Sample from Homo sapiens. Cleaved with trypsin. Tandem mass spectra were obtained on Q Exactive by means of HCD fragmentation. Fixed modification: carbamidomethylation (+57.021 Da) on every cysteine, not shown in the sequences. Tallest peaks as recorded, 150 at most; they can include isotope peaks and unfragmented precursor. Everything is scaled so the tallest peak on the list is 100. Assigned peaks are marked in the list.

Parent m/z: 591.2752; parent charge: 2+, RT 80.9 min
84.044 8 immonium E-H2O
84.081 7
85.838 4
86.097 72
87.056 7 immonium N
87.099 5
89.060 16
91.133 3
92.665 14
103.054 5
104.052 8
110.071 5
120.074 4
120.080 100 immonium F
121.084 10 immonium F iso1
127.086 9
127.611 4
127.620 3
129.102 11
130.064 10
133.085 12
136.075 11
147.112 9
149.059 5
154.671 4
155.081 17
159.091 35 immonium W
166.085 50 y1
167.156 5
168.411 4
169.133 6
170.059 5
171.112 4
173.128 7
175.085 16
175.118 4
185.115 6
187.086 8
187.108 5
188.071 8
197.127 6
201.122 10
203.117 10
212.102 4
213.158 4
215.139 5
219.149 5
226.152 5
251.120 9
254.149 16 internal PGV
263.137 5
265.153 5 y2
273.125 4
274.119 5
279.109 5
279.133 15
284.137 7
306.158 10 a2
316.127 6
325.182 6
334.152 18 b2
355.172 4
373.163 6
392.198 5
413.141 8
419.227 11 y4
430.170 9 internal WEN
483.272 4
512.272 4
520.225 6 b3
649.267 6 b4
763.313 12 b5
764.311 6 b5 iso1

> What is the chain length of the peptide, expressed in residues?
9 amino acid residues.

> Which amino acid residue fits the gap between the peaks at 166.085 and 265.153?
The two peaks differ by 99.068; this matches valine (V), residue mass 99.068.

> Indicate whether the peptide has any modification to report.
None.

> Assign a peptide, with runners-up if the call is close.
FWWENPGVF
Match probability: 99%

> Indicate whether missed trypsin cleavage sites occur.
None present.

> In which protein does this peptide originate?
Lactoperoxidase (LPO, P22079), residues 645 to 653.

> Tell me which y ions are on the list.
y1, y2 and y4.

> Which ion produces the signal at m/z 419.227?
m/z: 419.227 | Ion: y4 | Description: the last 4 residues (PGVF), charge 1+